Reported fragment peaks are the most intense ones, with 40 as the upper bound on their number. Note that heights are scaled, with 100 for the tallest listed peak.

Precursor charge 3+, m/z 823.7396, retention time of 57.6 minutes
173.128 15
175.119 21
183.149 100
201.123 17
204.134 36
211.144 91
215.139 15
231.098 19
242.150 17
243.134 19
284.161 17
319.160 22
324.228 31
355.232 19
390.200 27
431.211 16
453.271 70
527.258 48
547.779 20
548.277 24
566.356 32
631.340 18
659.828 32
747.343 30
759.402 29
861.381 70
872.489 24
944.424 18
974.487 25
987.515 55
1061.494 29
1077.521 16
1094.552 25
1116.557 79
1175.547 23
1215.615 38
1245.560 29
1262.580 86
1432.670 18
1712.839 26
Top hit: PLIEIQDNNGISNSINGYHADGK (prob. 99%)
Formula: C105H165N31O38
Intensity explained: 64%
Neutral mass: 2468.197 Da
Order not fixed by the main ion series: P1-L2, Q6-N9, S14-I15, G17-Y18, G22-K23
Explained peaks:
173.128 15 int(IS-CO)
175.119 21 ?
183.149 100 a(2)
201.123 17 int(IS)
204.134 36 y(2)
211.144 91 b(2)
215.139 15 int(IE-CO)
231.098 19 ?
242.150 17 int(IQ)
243.134 19 int(IE)
284.161 17 ?
319.160 22 y(3)
324.228 31 b(3)
355.232 19 ?
390.200 27 y(4)
431.211 16 ?
453.271 70 b(4)
527.258 48 y(5)
547.779 20 ?
548.277 24 ?
566.356 32 b(5)
631.340 18 ?
659.828 32 ?
747.343 30 y(7)
759.402 29 ?
861.381 70 y(8)
872.489 24 ?
944.424 18 ?
974.487 25 ?
987.515 55 ?
1061.494 29 y(10)
1077.521 16 b(10)-NH3
1094.552 25 b(10)
1116.557 79 ?
1175.547 23 y(11)
1215.615 38 ?
1245.560 29 y(12)-NH3
1262.580 86 y(12)
1432.670 18 y(14)
1712.839 26 ?

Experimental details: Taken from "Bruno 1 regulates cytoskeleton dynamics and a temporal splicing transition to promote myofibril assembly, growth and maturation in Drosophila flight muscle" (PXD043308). In terms of species, the sample is from Drosophila melanogaster. Proteins were digested with trypsin. Instrument = Q Exactive HF; fragmentation = HCD.